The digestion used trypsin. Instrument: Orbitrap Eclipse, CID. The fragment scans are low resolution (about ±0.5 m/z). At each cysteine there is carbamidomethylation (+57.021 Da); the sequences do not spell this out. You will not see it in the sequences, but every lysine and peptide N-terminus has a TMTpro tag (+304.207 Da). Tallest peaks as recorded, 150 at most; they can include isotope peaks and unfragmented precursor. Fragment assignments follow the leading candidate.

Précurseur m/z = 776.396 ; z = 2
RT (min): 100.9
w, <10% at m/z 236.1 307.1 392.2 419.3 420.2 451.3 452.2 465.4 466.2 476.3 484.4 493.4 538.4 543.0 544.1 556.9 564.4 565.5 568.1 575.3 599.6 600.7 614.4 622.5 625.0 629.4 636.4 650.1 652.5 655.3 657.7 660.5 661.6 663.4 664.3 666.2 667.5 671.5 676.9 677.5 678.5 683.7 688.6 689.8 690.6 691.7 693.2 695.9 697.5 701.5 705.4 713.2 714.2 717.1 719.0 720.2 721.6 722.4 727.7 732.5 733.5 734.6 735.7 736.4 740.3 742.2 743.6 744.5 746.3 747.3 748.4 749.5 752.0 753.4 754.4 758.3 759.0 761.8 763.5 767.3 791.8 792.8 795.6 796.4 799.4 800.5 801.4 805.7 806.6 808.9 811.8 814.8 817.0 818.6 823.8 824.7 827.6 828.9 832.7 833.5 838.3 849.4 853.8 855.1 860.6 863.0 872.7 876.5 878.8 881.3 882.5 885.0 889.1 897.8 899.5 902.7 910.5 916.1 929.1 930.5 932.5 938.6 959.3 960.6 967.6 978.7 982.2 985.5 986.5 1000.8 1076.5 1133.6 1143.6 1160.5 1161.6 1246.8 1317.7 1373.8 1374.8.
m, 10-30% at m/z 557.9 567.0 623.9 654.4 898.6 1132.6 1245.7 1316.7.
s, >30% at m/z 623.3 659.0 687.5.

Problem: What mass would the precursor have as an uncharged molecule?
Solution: From (m/z − 1.00728) × 2 we get 1550.777 Da.

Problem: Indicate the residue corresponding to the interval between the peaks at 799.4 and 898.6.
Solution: Measured gap 99.2 versus residue mass 99.1: a match to valine (V).

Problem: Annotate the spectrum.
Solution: 236.1 (y2 +GC), 307.1 (y3 +A), 420.2 (y4 +L), 654.4 (y6 +SF), 753.4 (y7 +V), 1160.5 (y10 +PFY), 392.2 (b1 +S), 799.4 (b4 +PFY), 898.6 (b5 +V), 985.5 (b6 +S), 1132.6 (b7 +F), 1245.7 (b8 +L), 1316.7 (b9 +A), 1373.8 (b10 +G), 655.3 (y6 M+1), 754.4 (y7 M+1), 800.5 (b4 M+1), 899.5 (b5 M+1), 986.5 (b6 M+1), 1133.6 (b7 M+1), 1161.6 (y10 M+1), 1246.8 (b8 M+1), 1317.7 (b9 M+1), 1374.8 (b10 M+1)

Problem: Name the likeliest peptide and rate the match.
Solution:
1) SPFYVSFLAGC - 0.99